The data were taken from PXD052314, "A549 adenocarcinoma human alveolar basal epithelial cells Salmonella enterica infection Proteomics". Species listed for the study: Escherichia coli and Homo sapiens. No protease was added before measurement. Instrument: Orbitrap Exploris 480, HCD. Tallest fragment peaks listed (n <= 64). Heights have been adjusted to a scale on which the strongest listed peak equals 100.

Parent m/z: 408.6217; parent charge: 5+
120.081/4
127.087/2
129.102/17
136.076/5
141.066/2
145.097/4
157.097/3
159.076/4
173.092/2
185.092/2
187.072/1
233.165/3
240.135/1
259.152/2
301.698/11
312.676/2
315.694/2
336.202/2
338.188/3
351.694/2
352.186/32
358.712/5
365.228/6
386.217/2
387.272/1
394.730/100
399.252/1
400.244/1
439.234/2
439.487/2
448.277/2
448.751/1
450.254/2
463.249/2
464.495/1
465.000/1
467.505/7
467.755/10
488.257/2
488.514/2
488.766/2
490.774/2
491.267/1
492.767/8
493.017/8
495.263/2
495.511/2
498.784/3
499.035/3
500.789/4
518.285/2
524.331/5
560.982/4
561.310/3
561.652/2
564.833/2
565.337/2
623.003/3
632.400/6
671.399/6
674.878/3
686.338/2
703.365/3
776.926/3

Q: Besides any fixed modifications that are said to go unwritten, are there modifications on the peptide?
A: No, nothing to report.

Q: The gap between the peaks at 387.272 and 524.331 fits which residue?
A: That is a gap of 137.059, so it matches histidine (H) (residue mass 137.059).

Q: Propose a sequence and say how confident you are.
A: ATGEKGFGYKNSKFHRVI (0.99)

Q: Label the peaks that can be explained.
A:
120.081 → imm F
136.076 → imm Y
145.097 → a2
173.092 → b2
336.202 → y5++
387.272 → y3
450.254 → y11+++
500.789 → y8++
518.285 → y13+++
524.331 → y4
560.982 → y14+++
564.833 → y9++
565.337 → y9++ iso1
623.003 → y16+++
671.399 → y5
674.878 → y11++
776.926 → y13++